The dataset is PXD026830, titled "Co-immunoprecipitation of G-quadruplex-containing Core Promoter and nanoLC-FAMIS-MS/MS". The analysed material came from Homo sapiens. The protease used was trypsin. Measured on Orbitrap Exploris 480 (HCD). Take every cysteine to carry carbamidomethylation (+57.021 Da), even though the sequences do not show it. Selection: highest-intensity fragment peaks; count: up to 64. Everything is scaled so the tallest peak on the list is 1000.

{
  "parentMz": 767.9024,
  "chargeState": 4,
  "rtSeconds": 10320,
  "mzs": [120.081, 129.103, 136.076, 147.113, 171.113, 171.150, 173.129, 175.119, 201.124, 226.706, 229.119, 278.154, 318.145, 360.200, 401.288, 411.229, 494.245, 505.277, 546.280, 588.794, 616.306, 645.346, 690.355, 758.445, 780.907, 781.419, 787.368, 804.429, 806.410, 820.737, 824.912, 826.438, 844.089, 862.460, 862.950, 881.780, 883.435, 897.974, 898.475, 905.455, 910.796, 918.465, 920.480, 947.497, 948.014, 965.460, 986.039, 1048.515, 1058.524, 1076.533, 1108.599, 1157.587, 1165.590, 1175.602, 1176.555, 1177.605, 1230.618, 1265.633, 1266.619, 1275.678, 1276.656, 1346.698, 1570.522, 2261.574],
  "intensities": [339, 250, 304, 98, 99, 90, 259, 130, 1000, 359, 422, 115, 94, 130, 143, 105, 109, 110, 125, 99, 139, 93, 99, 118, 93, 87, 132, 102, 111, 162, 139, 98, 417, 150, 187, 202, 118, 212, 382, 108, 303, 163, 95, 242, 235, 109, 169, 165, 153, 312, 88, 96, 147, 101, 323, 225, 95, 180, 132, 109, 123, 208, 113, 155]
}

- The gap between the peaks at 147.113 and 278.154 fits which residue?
  A gap of 131.041 fits methionine (M), residue mass 131.040.

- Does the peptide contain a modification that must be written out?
  Modifications to report: none.

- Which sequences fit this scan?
  EGFDKIDISAVVAYTIAVKEDGELNLMK - almost certain, 99%

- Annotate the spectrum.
  m/z 120.081: imm. F
m/z 129.103: y1-H2O
m/z 136.076: imm. Y
m/z 147.113: y1
m/z 278.154: y2
m/z 494.245: b9-H2O(2+)
m/z 505.277: y4
m/z 588.794: y10(2+)
m/z 690.355: b6
m/z 780.907: y14(2+)
m/z 787.368: b7-H2O
m/z 804.429: y7
m/z 862.460: y15(2+)
m/z 897.974: y16(2+)
m/z 898.475: y16(2+)+i
m/z 918.465: b8
m/z 947.497: y17(2+)
m/z 1048.515: y9
m/z 1058.524: b10-H2O
m/z 1076.533: b10
m/z 1157.587: b11-H2O
m/z 1175.602: b11
m/z 1275.678: y11
m/z 1346.698: y12

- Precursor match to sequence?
  Calc. m/z 767.9020, error +0.6 ppm.

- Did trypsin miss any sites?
  2, on the C-terminal side of K5 and K19.